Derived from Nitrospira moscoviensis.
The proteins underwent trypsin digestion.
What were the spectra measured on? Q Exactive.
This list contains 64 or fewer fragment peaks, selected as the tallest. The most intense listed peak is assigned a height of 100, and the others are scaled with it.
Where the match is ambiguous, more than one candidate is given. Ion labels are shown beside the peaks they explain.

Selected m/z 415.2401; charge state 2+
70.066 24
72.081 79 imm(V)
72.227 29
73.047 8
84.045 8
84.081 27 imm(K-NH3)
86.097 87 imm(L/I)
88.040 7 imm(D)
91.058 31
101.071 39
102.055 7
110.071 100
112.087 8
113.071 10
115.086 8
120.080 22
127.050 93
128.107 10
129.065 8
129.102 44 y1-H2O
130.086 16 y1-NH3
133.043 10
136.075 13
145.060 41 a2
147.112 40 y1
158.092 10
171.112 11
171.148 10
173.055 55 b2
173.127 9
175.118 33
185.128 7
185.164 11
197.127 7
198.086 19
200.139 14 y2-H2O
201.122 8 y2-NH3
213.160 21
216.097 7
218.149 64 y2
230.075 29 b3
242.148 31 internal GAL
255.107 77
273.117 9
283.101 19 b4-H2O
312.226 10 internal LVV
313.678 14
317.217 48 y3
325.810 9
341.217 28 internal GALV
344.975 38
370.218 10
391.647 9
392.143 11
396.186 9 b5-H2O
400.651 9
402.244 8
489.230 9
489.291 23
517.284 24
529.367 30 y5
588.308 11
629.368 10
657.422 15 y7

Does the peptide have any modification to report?
No, none.

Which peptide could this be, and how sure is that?
GDGALVVAK [firm, 99%]

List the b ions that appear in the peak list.
b2 and b3.

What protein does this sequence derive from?
Proline--tRNA ligase (proS, A0A0K2GAC6), residues 394 to 402.